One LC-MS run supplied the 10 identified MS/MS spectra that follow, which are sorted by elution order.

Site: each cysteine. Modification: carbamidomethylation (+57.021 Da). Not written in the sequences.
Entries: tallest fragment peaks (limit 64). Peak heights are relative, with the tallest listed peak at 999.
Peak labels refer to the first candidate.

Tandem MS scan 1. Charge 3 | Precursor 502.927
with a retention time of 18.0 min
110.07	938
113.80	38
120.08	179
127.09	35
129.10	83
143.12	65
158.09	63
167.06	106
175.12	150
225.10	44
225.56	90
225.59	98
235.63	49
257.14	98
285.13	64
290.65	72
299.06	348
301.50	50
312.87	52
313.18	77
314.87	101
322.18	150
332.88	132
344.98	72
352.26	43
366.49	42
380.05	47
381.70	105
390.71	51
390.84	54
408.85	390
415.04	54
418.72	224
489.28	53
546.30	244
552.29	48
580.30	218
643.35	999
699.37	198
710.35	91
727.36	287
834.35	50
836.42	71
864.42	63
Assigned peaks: 175.12 = y1, 489.28 = y5, 546.30 = y6, 643.35 = y7, 322.18 = y7²⁺, 390.71 = y8²⁺, 580.30 = b5, 290.65 = b5²⁺, 727.36 = b6, 864.42 = b7, 158.09 = y1-NH3, 313.18 = y7-H2O²⁺, 381.70 = y8-H2O²⁺, 710.35 = b6-NH3, 699.37 = a6, 257.14 = internal HF-CO, 285.13 = internal HF, 110.07 = H immonium, 120.08 = F immonium
Best match: QRGTHFHPGTGVGR 0.90

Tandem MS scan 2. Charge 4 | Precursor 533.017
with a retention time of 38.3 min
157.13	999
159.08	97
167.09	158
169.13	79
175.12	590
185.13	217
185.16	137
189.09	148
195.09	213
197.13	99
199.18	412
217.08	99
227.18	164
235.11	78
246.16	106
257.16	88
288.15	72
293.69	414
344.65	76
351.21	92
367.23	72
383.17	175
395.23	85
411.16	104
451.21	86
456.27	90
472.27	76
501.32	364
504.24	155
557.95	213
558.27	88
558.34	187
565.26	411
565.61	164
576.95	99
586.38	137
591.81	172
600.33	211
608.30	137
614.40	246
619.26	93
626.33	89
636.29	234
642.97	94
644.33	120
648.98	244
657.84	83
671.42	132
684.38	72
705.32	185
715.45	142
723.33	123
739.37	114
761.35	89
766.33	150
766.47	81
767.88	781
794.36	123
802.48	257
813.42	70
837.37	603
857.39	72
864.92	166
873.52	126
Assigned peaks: 175.12 = y1, 586.38 = y5, 293.69 = y5²⁺, 351.21 = y6²⁺, 472.27 = y8²⁺, 600.33 = y10²⁺, 657.84 = y11²⁺, 739.37 = y12²⁺, 767.88 = y13²⁺, 557.95 = y14³⁺, 864.92 = y15²⁺, 576.95 = y15³⁺, 648.98 = y17³⁺, 185.13 = b2, 456.27 = y4-NH3, 684.38 = y6-NH3, 813.42 = y7-NH3, 591.81 = y10-NH3²⁺, 157.13 = a2, 167.09 = internal GH-CO, 189.09 = internal SE-CO, 195.09 = internal GH, 217.08 = internal SE, 411.16 = internal SEGH
Best match: AISEGHGYDQQLEDLAARR 0.99

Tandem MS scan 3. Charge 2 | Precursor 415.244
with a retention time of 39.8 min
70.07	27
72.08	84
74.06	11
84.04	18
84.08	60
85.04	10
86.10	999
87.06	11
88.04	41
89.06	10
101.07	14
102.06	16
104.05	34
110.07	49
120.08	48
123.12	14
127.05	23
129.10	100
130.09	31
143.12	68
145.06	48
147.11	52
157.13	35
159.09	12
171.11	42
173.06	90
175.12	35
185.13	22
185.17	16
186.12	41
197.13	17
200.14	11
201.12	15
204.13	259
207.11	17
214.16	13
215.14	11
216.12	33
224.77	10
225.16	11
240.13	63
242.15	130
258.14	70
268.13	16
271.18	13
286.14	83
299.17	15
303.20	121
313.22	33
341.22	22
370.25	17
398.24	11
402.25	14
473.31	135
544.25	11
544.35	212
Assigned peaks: 147.11 = y1, 204.13 = y2, 303.20 = y3, 473.31 = y5, 544.35 = y6, 173.06 = b2, 286.14 = b3, 129.10 = y1-H2O, 130.09 = y1-NH3, 186.12 = y2-H2O, 268.13 = b3-H2O, 88.04 = a1, 145.06 = a2, 258.14 = a3, 143.12 = internal GL-CO, 157.13 = internal LA-CO, 171.11 = internal GL, 185.13 = internal LA, 242.15 = internal GLA, 299.17 = internal GLAG, 341.22 = internal AGLV, 72.08 = V immonium, 84.08 = K-NH3 immonium, 86.10 = L/I immonium
Best match: DGLAGLVGK 0.99

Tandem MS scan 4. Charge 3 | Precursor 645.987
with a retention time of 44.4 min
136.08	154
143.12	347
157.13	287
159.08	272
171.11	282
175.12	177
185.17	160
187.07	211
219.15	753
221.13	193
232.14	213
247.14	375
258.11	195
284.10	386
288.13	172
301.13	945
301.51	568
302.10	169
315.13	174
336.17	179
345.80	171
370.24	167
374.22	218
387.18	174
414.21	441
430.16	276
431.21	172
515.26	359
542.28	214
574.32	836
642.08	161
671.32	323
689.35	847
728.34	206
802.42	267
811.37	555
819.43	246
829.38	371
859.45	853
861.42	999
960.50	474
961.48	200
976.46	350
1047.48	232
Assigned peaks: 574.32 = y5, 689.35 = y6, 802.42 = y7, 859.45 = y8, 960.50 = y9, 301.13 = b2, 414.21 = b3, 542.28 = b5, 671.32 = b6, 336.17 = b6²⁺, 728.34 = b7, 829.38 = b8, 976.46 = b9, 811.37 = b8-H2O, 143.12 = internal LG-CO, 159.08 = internal GT, 171.11 = internal LG, 187.07 = internal EG, 258.11 = internal EQ, 302.10 = internal DGE, 315.13 = internal GEQ, 430.16 = internal DGEQ, 136.08 = Y immonium
Best match: YHLGAEGTFTGLDGEQIK 0.99

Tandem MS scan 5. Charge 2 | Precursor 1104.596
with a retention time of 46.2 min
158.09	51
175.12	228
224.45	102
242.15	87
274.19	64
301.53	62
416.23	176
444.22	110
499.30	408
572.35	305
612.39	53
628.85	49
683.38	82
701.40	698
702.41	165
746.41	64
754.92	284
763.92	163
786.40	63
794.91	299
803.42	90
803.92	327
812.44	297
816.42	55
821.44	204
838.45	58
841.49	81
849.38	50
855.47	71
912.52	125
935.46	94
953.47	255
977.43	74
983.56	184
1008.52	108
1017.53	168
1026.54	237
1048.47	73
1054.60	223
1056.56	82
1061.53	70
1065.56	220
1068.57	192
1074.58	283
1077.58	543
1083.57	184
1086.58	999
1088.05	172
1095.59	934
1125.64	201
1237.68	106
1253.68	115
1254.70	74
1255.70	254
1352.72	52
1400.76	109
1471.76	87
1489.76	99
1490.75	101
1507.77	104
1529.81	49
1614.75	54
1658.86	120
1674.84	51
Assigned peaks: 175.12 = y1, 274.19 = y2, 572.35 = y5, 701.40 = y6, 816.42 = y7, 1255.70 = y11, 763.92 = y13²⁺, 821.44 = y14²⁺, 242.15 = b2, 838.45 = b7, 953.47 = b8, 1507.77 = b13, 1017.53 = b18²⁺, 158.09 = y1-NH3, 683.38 = y6-H2O, 1068.57 = y9-NH3, 1352.72 = y12-H2O, 754.92 = y13-H2O²⁺, 812.44 = y14-H2O²⁺, 935.46 = b8-H2O, 1489.76 = b13-H2O, 1490.75 = b13-NH3, 1008.52 = b18-H2O²⁺, 1095.59 = parent-H2O²⁺
Best match: LQLPDDRDGLRLDEGQIVR 0.99

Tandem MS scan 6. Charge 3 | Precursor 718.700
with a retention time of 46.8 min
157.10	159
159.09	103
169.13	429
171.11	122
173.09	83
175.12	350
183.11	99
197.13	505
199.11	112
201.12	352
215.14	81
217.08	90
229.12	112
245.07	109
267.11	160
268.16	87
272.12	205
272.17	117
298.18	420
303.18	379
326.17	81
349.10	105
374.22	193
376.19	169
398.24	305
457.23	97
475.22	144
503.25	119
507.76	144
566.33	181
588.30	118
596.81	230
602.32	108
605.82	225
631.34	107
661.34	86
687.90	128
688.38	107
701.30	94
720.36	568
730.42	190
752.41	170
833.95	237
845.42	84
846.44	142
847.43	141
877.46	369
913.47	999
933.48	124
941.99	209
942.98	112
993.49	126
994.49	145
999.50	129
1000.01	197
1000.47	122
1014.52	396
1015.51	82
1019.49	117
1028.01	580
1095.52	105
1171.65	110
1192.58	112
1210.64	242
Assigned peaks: 175.12 = y1, 374.22 = y4, 503.25 = y5, 602.32 = y6, 730.42 = y7, 687.90 = y12²⁺, 752.41 = y13²⁺, 833.95 = y14²⁺, 877.46 = y15²⁺, 941.99 = y16²⁺, 999.50 = y17²⁺, 1028.01 = y18²⁺, 157.10 = b2, 272.12 = b3, 933.48 = y16-NH3²⁺, 1019.49 = y18-NH3²⁺, 1000.01 = y17²⁺ isotope
Best match: VGDESYEIFRLDKVEGAAR 0.99

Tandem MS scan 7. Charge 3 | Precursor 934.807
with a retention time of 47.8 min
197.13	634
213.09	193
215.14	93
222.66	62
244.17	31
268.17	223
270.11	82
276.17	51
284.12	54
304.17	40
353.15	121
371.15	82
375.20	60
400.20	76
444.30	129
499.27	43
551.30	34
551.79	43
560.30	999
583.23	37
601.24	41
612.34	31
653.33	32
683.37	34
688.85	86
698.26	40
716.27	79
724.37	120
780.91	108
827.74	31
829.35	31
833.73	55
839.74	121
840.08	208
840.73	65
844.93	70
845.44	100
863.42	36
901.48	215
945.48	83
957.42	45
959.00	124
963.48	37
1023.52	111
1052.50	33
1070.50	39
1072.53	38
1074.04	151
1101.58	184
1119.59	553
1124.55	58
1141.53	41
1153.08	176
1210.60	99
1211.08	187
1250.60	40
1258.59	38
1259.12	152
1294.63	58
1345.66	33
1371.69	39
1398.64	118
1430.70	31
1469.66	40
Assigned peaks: 444.30 = y3, 222.66 = y3²⁺, 1119.59 = y9, 560.30 = y9²⁺, 653.33 = y11²⁺, 688.85 = y12²⁺, 724.37 = y13²⁺, 780.91 = y14²⁺, 844.93 = y15²⁺, 901.48 = y16²⁺, 959.00 = y17²⁺, 1023.52 = y18²⁺, 1074.04 = y19²⁺, 1124.55 = y20²⁺, 1153.08 = y21²⁺, 1210.60 = y22²⁺, 1259.12 = y23²⁺, 839.74 = y23³⁺, 1294.63 = y24²⁺, 863.42 = y24³⁺, 215.14 = b2, 1101.58 = y9-H2O, 551.30 = y9-H2O²⁺, 551.79 = y9-NH3²⁺, 1430.70 = y13-NH3, 1250.60 = y23-NH3²⁺, 197.13 = b2-H2O, 268.17 = b3-H2O, 213.09 = internal PD, 270.11 = internal PDG, 284.12 = internal APD, 371.15 = internal PDGT, 840.08 = y23³⁺ isotope
Best match: ITAPDGTTEDLQLAAADPTYAQDLRR 0.99

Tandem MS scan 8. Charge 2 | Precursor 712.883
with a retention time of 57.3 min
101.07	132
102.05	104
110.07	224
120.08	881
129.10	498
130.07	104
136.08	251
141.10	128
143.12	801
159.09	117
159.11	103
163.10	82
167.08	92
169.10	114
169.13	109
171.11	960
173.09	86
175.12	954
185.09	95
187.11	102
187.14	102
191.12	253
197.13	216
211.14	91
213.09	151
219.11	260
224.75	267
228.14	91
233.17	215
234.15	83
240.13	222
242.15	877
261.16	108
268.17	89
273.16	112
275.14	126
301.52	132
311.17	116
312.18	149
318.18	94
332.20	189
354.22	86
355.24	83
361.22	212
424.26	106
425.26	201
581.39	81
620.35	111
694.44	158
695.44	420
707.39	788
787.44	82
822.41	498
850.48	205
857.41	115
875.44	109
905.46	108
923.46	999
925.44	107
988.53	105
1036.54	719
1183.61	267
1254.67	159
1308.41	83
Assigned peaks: 175.12 = y1, 620.35 = y5, 707.39 = y6, 822.41 = y7, 923.46 = y8, 1036.54 = y9, 1183.61 = y10, 171.11 = b2, 242.15 = b3, 143.12 = a2, 191.12 = internal AF-CO, 219.11 = internal AF, 233.17 = internal FL-CO, 261.16 = internal FL, 318.18 = internal VAF, 332.20 = internal AFL, 101.07 = Q immonium, 120.08 = F immonium
Best match: AVAFLTDSGFLQR 0.99

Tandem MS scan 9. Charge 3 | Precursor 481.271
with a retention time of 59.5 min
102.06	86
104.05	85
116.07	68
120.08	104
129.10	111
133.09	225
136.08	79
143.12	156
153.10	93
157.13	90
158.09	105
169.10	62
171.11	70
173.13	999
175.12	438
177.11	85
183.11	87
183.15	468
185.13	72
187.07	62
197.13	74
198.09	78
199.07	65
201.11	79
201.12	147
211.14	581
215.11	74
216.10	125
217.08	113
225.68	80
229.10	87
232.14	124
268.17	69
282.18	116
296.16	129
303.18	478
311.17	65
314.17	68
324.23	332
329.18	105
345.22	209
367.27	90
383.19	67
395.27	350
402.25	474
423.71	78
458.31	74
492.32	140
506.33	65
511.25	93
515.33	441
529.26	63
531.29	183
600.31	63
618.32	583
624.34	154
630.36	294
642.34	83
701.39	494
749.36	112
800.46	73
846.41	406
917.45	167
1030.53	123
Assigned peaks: 175.12 = y1, 345.22 = y3, 458.31 = y4, 515.33 = y5, 630.36 = y6, 701.39 = y7, 800.46 = y8, 314.17 = b3, 529.26 = b5, 642.34 = b6, 158.09 = y1-NH3, 296.16 = b3-H2O, 383.19 = b4-H2O, 511.25 = b5-H2O, 624.34 = b6-H2O, 102.06 = a1, 311.17 = internal LSQ-H2O, 329.18 = internal LSQ
Best match: EALSQLVADGLAVR 0.99
Further peaks fit a co-eluting peptide: SLPLLAPMSEVAGR (3+, m/z 480.93): 201.12 = b2, 232.14 = y2, 303.18 = y3, 402.25 = y4, 531.29 = y5, 618.32 = y6, 749.36 = y7, 846.41 = y8, 917.45 = y9, 1030.53 = y10

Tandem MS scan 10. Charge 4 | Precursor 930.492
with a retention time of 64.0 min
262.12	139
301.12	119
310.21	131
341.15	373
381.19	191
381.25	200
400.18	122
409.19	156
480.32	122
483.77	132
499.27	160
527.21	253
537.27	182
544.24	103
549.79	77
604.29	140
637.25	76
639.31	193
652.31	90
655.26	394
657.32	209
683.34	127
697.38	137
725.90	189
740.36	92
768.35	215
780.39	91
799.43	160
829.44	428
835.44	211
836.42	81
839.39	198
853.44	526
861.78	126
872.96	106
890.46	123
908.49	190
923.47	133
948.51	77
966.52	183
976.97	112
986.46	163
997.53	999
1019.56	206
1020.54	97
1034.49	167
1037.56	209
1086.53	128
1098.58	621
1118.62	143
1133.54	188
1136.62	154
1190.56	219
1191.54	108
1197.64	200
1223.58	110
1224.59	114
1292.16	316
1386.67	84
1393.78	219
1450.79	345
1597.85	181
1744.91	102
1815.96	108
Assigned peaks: 604.29 = y6, 829.44 = y8, 997.53 = y10, 499.27 = y10²⁺, 1098.58 = y11, 549.79 = y11²⁺, 1197.64 = y12, 1393.78 = y14, 697.38 = y14²⁺, 1450.79 = y15, 725.90 = y15²⁺, 1597.85 = y16, 799.43 = y16²⁺, 1744.91 = y17, 872.96 = y17²⁺, 1815.96 = y18, 908.49 = y18²⁺, 1292.16 = y26²⁺, 861.78 = y26³⁺, 400.18 = b4, 657.32 = b7, 853.44 = b9, 966.52 = b10, 1037.56 = b11, 1136.62 = b12, 639.31 = b7-H2O, 835.44 = b9-H2O, 836.42 = b9-NH3, 948.51 = b10-H2O, 1019.56 = b11-H2O, 1020.54 = b11-NH3, 1118.62 = b12-H2O, 301.12 = internal GQD, 310.21 = internal PVI, 341.15 = internal PGAD, 381.25 = internal PVIA, 480.32 = internal PVIAV, 527.21 = internal PGADGE
Best match: VGQDVGTPVIAVPGADGEQIAFFGPVVTPAPKGEEAAK 0.90

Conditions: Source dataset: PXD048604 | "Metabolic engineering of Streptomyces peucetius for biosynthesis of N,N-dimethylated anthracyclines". In terms of species, the sample is from Streptomyces peucetius subsp. caesius. Cleaved with trypsin. The mass spectrometer used was Q Exactive HF, with HCD as the fragmentation method.